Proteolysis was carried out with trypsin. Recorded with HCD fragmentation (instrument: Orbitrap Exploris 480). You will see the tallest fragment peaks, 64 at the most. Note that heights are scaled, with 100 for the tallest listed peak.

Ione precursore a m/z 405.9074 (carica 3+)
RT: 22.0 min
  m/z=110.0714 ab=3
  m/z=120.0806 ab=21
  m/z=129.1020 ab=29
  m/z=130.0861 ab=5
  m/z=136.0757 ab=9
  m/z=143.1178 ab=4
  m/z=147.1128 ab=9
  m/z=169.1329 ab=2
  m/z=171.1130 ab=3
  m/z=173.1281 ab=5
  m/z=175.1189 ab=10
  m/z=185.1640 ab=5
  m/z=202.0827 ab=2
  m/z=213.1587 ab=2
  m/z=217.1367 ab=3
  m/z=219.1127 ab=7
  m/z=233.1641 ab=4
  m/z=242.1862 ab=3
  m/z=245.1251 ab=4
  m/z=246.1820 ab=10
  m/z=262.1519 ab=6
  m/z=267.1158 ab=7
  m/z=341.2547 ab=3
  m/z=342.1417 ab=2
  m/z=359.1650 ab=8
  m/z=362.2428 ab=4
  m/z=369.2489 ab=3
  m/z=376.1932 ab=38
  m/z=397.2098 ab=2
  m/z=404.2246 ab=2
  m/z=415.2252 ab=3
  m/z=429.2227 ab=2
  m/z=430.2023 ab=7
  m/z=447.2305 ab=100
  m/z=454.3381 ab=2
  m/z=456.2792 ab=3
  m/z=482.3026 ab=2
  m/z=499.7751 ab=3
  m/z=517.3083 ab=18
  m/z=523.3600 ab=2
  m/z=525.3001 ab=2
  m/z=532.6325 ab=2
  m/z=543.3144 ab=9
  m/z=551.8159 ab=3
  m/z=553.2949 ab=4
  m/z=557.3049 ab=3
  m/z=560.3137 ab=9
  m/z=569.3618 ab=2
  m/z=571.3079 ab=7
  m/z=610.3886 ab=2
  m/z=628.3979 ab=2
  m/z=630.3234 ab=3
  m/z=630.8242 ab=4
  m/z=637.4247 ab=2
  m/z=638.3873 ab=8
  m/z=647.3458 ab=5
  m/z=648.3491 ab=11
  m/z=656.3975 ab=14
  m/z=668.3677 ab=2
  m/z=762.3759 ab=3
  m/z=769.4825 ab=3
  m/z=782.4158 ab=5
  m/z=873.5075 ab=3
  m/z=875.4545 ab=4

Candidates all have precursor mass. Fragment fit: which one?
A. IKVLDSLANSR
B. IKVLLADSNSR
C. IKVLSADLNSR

A, which is IKVLDSLANSR. Matched b and y ions per candidate: 15 for A, 9 for B and 9 for C.

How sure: confident, 99%
Peak labels: 447.2305 [y4] | 376.1932 [y3] | 656.3975 [b6] | 175.1189 [y1] | 560.3137 [y5] | 359.1650 [y3-NH3] | 638.3873 [b6-H2O] | 430.2023 [y4-NH3] | 262.1519 [y2] | 185.1640 [VL-CO internal] | 647.3458 [y6] | 245.1251 [y2-NH3] | 875.4545 [y8] | 456.2792 [KVLD internal] | 762.3759 [y7] | 341.2547 [b3] | 769.4825 [b7] | 242.1862 [b2] | 630.3234 [y6-NH3] | 551.8159 [y10^2+] | 569.3618 [b5] | 429.2227 [y4-H2O] | 454.3381 [b4] | 213.1587 [VL internal] | 628.3979 [a6] | 202.0827 [NS internal]